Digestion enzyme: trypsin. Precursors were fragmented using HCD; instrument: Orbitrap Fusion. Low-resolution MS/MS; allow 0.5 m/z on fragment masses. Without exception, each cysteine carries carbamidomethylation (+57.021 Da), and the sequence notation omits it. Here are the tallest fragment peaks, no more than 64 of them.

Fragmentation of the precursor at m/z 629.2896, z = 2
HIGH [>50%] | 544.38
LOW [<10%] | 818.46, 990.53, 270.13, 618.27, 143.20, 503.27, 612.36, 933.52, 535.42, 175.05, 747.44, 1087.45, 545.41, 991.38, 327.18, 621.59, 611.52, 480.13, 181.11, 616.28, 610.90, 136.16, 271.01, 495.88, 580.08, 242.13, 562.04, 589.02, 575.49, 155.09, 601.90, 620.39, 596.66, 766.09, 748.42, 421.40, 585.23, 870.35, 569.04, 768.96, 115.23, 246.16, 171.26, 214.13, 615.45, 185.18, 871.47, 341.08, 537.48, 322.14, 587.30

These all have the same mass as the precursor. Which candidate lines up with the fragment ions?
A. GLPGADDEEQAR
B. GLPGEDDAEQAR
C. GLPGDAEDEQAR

Final answer: C, GLPGDAEDEQAR.

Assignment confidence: almost certain, 99%
Ion assignments: [(143.20, "a(2)"), (175.05, "y(1)"), (503.27, "y(4)"), (535.42, "y(10)-H2O++"), (544.38, "y(10)++"), (612.36, "a(7)"), (618.27, "y(5)"), (747.44, "y(6)"), (748.42, "y(6) 13C"), (818.46, "y(7)"), (933.52, "y(8)"), (990.53, "y(9)"), (991.38, "y(9) 13C"), (1087.45, "y(10)")]